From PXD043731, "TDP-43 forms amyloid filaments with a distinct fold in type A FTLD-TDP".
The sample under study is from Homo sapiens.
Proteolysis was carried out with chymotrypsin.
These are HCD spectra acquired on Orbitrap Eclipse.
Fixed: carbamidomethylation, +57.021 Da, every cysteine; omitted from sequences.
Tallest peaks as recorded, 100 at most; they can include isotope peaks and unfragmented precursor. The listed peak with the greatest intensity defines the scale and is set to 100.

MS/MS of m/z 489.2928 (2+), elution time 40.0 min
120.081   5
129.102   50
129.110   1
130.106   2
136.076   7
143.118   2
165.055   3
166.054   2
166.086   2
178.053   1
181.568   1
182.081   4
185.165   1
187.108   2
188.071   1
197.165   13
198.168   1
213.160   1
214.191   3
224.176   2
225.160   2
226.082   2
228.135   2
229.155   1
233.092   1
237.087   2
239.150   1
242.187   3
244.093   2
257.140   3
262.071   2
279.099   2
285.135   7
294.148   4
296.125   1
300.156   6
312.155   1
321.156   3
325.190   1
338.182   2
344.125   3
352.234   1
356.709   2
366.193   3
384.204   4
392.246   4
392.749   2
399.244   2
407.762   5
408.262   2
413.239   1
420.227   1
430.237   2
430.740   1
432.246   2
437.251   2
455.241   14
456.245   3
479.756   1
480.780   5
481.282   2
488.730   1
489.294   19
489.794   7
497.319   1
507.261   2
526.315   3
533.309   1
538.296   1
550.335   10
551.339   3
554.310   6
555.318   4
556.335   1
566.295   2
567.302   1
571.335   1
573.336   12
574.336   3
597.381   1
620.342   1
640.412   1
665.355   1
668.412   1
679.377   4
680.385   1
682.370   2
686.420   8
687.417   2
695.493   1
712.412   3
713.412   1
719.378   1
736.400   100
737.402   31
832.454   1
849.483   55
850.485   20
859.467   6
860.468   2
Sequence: KIGELVRY (almost certain, 99%)
Formula: C45H76N12O12; Theoretical neutral mass: 976.5706 Da; Mass error: +0.5 ppm; Intensity explained: 56%; Source protein: Double-stranded RNA-specific adenosine deaminase (ADAR, P55265); Residues: 715-722; Protein's organism: Homo sapiens; Neutral mass: 976.571 Da; Peptide ends: one end was not made by the enzyme; Stretches of unproven order: none
Assigned peaks:
136.076	imm Y
182.081	y1
185.165	int LV-CO
213.160	int LV
214.191	a2
224.176	b2-H2O
225.160	b2-NH3
242.187	b2
300.156	int IGE
321.156	y2-NH3
338.182	y2
413.239	int IGEL
420.227	y3-NH3
437.251	y3
480.780	precursor-NH3++
481.282	precursor-NH3++ isotope
489.294	precursor++
489.794	precursor++ isotope
533.309	y4-NH3
550.335	y4
551.339	y4 isotope
679.377	y5
680.385	y5 isotope
719.378	y6-NH3
736.400	y6
737.402	y6 isotope
832.454	y7-NH3
849.483	y7
850.485	y7 isotope